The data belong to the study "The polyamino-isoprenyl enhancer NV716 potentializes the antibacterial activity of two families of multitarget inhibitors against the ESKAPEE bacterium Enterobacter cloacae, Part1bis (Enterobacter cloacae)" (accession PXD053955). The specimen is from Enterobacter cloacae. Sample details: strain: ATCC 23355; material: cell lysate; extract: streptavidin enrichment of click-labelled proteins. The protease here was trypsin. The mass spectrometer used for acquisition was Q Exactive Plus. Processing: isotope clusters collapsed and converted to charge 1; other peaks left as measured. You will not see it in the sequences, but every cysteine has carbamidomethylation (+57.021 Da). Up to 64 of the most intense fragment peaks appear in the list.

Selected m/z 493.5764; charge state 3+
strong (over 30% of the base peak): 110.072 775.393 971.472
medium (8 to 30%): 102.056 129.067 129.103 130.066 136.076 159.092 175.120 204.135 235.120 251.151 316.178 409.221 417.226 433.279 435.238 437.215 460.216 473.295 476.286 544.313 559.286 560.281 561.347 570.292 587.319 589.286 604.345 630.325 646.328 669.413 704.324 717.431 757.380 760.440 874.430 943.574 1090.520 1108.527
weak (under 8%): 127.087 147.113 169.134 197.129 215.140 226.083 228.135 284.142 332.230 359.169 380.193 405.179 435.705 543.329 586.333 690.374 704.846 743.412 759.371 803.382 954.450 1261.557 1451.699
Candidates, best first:
- AGEIHPAVDNNWR (near certain, 99%)
Mods: none
Molecular formula: C64H95N21O20
Error: +0.8 ppm
Matched intensity: 33%
Bonds covered: 6 of 12
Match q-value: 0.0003
Precursor neutral mass: 1477.707 Da
Residues the ladder does not order: A1-G2, E3-I4, P6-A7, V8-D9, N10-W12
Annotation: y8 = 971.472; imm H = 110.072; imm W = 159.092; y4 = 589.286; y1 = 175.120; b2 = 129.067; internal GEIH = 437.215; imm E = 102.056; y9-H2O = 1090.520; y9 = 1108.527; y6 = 803.382; y8-NH3 = 954.450; internal EIH = 380.193